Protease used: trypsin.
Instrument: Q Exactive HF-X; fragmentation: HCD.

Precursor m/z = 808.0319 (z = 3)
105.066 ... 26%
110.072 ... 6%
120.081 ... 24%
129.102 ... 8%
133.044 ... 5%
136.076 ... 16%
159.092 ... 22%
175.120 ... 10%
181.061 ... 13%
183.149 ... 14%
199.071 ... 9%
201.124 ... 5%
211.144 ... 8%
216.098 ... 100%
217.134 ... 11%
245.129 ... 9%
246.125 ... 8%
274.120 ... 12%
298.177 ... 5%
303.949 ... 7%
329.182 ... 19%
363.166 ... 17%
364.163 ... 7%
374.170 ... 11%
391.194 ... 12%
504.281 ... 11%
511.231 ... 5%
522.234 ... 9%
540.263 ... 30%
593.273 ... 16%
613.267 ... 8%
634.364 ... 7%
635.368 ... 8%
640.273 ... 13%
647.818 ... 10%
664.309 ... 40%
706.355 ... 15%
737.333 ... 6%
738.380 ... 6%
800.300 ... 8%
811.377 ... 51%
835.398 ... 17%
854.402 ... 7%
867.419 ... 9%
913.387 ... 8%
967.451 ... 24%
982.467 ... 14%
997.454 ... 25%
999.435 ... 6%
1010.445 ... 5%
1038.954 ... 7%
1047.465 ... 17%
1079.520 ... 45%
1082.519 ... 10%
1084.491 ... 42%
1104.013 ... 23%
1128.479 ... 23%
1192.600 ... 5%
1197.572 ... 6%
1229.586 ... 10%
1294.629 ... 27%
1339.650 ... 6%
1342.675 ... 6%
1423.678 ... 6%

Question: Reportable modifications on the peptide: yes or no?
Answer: Yes, the peptide has carbamidomethylation on C4 and carbamidomethylation on C15.

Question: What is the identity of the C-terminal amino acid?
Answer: That is arginine (R).

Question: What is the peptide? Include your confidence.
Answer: SQLC[+57.0215]PEHFEPLSWFC[+57.0215]LSER [0.90]

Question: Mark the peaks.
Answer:
mz,ion
216.098,b2
811.377,y6
1084.491,y8
664.309,y5
1294.629,y10
997.454,y7
967.451,y15 2+
120.081,imm(F)
1104.013,y17 2+
1128.479,b9
159.092,imm(W)
329.182,b3
1047.465,y16 2+
183.149,int PL-CO
640.273,int PEHFE
391.194,y3
274.120,int LC[+57.0215]
504.281,y4
374.170,y3-NH3
647.818,y10 2+
175.120,y1
199.071,b2-NH3
246.125,int LC[+57.0215]-CO
613.267,b10 2+
211.144,int PL
854.402,y13 2+
364.163,int PEH
1038.954,y16-NH3 2+
1423.678,y11
1197.572,y9
110.072,imm(H)
999.435,b8
511.231,int PEHF
298.177,int PLS
133.044,imm(C(cam))
201.124,int LS

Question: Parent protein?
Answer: B box and SPRY domain-containing protein (Bspry, Q80YW5), residues 67 to 85.

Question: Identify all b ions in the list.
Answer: b2, b3, b8, b9 and b10.